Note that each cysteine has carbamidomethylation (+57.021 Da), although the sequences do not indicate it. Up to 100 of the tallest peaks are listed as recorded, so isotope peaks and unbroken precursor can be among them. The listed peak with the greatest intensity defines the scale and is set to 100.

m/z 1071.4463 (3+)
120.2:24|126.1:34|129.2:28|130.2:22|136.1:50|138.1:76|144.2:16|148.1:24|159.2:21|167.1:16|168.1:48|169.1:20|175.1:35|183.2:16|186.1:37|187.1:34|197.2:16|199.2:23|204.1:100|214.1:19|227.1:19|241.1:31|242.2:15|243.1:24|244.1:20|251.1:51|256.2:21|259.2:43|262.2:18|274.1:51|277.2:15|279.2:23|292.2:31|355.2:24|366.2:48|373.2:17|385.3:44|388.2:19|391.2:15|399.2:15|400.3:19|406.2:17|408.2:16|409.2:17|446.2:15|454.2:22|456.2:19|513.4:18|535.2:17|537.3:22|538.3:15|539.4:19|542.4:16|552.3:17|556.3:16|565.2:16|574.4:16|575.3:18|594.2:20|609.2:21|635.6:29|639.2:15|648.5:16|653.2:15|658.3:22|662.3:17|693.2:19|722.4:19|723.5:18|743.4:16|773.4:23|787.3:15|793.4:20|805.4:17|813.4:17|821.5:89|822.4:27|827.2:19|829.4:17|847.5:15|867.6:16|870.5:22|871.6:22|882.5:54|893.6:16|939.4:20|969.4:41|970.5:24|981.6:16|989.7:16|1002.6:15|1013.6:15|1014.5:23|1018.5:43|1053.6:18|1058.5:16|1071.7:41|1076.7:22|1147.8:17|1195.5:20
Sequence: KYSDVEVPASVTGYSFASDGDS[Phospho]GTCS[Phospho]PLR (confidence 0.60); or KYSDVEVPASVT[Phospho]GYSFASDGDSGTCS[Phospho]PLR (confidence 0.10); or KYSDVEVPASVTGYSFAS[Phospho]DGDSGTCS[Phospho]PLR (confidence 0.10); or KYSDVEVPASVTGYSFASDGDSGT[Phospho]CS[Phospho]PLR (confidence 0.10)
Protein's organism: Homo sapiens
Ion assignments (best match): 175.1 -> y1 | 385.3 -> y3 | 552.3 -> y4 | 813.4 -> y6 | 870.5 -> y7 | 292.2 -> b2 | 722.4 -> b6 | 821.5 -> b7 | 1076.7 -> b10 | 1002.6 -> b19^2+ | 454.2 -> y4-98 | 939.4 -> y8-98 | 274.1 -> b2-18 | 120.2 -> Imm-F | 136.1 -> Imm-Y | 822.4 -> b7 M+1

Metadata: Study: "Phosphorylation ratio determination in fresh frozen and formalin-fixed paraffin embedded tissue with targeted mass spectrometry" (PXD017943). Organism(s): Homo sapiens. Acquired on Orbitrap Fusion Lumos. Fragments were measured at unit resolution, so match them within 0.5 m/z.